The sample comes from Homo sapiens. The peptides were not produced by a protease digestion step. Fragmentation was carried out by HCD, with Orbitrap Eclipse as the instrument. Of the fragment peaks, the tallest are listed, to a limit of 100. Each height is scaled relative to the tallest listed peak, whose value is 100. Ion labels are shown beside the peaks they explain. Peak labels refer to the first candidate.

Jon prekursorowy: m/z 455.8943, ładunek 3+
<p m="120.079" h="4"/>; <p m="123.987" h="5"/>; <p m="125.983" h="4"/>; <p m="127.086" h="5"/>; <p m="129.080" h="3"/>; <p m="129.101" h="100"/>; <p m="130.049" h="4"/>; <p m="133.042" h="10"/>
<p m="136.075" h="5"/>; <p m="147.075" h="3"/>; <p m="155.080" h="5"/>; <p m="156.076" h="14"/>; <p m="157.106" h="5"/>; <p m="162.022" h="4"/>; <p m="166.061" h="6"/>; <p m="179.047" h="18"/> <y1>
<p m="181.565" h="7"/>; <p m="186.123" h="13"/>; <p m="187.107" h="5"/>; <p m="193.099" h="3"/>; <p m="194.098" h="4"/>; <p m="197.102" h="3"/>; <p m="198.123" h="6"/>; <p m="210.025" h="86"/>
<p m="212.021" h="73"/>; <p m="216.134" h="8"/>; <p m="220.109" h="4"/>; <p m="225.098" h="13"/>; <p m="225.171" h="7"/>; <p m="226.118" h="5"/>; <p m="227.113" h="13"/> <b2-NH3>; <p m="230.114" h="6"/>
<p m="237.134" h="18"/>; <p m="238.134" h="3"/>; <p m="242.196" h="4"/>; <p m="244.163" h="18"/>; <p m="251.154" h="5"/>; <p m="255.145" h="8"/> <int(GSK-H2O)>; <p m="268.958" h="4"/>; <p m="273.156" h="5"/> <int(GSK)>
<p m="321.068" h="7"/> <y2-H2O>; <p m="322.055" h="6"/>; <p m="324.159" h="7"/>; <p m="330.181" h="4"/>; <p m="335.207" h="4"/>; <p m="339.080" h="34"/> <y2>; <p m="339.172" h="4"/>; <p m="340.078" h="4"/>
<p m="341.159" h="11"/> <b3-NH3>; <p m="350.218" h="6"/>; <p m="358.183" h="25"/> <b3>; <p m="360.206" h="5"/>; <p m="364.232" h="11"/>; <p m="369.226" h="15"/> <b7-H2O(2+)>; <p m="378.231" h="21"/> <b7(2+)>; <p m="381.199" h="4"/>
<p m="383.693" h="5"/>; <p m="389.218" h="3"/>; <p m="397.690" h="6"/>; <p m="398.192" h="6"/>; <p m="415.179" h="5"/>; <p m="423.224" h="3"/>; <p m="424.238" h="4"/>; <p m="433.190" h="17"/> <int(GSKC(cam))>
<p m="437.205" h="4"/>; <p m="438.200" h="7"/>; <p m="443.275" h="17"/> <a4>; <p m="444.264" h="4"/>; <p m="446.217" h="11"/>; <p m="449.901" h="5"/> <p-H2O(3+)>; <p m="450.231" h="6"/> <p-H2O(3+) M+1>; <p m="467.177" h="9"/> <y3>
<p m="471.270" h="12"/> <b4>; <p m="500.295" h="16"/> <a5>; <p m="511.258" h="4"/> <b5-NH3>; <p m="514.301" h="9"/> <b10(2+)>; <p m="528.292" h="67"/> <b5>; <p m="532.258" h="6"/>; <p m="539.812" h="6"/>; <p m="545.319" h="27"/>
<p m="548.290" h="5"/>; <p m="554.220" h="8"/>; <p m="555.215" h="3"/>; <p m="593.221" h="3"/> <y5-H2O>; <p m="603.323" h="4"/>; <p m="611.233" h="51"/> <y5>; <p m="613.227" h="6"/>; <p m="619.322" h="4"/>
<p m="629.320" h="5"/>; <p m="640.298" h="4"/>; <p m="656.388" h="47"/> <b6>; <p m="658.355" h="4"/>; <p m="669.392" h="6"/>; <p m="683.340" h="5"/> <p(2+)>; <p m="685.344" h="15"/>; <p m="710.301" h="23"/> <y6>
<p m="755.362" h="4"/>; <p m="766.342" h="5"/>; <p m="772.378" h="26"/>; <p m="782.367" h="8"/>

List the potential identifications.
{"SRNLGKVGSKC(cam)C(cam)": "almost certain"}

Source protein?
Albumin (ALB, P02768), residues 451 to 462.